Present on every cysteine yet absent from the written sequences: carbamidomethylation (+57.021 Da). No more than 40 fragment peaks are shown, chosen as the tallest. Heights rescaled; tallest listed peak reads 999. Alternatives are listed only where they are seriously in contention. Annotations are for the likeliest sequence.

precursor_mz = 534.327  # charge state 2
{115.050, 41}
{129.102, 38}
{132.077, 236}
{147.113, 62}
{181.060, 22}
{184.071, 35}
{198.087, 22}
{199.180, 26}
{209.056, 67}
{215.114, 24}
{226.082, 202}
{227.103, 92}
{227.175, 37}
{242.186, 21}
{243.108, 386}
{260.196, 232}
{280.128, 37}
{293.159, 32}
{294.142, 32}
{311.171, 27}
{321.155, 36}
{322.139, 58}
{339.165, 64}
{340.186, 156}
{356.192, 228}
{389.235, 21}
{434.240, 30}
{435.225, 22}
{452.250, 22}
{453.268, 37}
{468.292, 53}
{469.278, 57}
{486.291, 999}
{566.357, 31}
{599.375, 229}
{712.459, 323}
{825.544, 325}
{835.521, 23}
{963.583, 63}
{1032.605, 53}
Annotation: y1 +K 147.113, y2 +L 260.196, y3 +E 389.235, y4 +P 486.291, y5 +I 599.375, y6 +L 712.459, y7 +L 825.544, b2 +NQ 243.108, b3 +L 356.192, b4 +L 469.278, y1-H2O 129.102, y2-H2O 242.186, b2-NH3 226.082, b3-NH3 339.165, b4-NH3 452.250, a2 215.114, internal LL-CO 199.180, internal PE 227.103, internal LL 227.175, internal IPE 340.186, internal LIPE 453.268
Best match: NQLLIPELK (tentative, 60%); NQLLLPELK (tentative, 40%)
The I/L forms fit the peaks equally well.

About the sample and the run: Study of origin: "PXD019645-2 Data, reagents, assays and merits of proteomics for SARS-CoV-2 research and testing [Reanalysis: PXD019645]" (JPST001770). The digesting enzyme was trypsin. Instrument = Orbitrap Fusion Lumos.